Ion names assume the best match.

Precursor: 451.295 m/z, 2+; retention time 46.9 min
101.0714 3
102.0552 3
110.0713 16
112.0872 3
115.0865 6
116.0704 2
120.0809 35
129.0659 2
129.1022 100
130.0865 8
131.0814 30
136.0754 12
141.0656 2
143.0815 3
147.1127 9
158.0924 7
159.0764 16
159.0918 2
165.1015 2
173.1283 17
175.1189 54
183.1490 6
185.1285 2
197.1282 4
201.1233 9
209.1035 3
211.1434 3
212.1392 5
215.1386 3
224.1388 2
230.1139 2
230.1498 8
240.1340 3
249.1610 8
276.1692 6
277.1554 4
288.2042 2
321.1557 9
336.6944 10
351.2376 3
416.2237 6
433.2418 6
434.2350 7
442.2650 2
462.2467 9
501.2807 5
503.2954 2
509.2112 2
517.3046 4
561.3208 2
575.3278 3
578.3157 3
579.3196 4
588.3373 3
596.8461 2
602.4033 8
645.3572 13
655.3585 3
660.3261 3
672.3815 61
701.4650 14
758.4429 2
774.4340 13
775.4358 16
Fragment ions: y1 +R at 175.1189; y5 at 602.4033; y6 +V at 701.4650; y6²⁺ at 351.2376; b2 +TV at 201.1233; y1-NH3 at 158.0924; a2 at 173.1283; imm. R-NH3 at 112.0872
Top candidate: TVVSVLKR
Estimated probability: 85%
PTMs: none
Elemental formula: C40H76N12O11
Share of listed intensity explained: 19%
Backbone bonds with an ion: 3 of 7
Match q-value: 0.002
From protein: Polypeptide N-acetylgalactosaminyltransferase 2 (Galnt2, Q6PB93)
Order taken from the database: T1-V2, S4-K7

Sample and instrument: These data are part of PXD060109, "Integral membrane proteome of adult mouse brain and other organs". Sample from Mus musculus. Sample details: genotype: wild type; material: lung; extract: integral membrane fraction (carbonate-extracted); time: adult. Peptides were generated by digestion with trypsin.